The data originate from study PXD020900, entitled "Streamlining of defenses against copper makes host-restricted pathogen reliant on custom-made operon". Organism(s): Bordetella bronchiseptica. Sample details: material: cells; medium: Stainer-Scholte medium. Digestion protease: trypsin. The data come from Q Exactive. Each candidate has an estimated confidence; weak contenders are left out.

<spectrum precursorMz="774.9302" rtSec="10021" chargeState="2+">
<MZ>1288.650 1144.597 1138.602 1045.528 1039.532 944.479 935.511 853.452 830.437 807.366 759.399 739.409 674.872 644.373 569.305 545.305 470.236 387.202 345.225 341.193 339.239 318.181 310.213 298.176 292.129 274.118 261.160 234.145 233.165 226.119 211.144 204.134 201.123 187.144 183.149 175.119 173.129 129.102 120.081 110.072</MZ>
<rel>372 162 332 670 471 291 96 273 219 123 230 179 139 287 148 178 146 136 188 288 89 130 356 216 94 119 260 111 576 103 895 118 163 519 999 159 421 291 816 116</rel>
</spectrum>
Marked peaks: 204.13: y2 +GK, 341.19: y3 +H, 470.24: y4 +E, 569.31: y5 +V, 739.41: y7 +GI, 853.45: y8 +N, 1039.53: y9 +W, 1138.60: y10 +V, 674.87: y12(2+) +PI, 201.12: b2 +SL, 298.18: b3 +P, 129.10: y1-H2O, 173.13: a2, 310.21: PIV internal, 110.07: imm(H)
Possible sequences:
- SLPIVWNGIVEHGK, 99%
Modifications: none
Theoretical neutral mass: 1547.8460 Da
Error: -0.1 ppm
Matched intensity: 32%
Backbone bonds with an ion: 10 of 13
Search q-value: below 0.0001
Protein: ABC transporter, substrate-binding protein, family 5 (L490_4417, A0ABR4RPY4)
Position in protein: 160-173
Taxon: Bordetella bronchiseptica
Precursor neutral mass: 1547.846 Da
Probably mixed in: LFGSVTNADVAEGLR/2 at m/z 774.90, with 175.12: y1, 261.16: b2, 318.18: b3, 345.23: y3, 545.31: y5, 644.37: y6, 759.40: y7, 830.44: y8, 944.48: y9, 1045.53: y10, 1144.60: y11, 1288.65: y13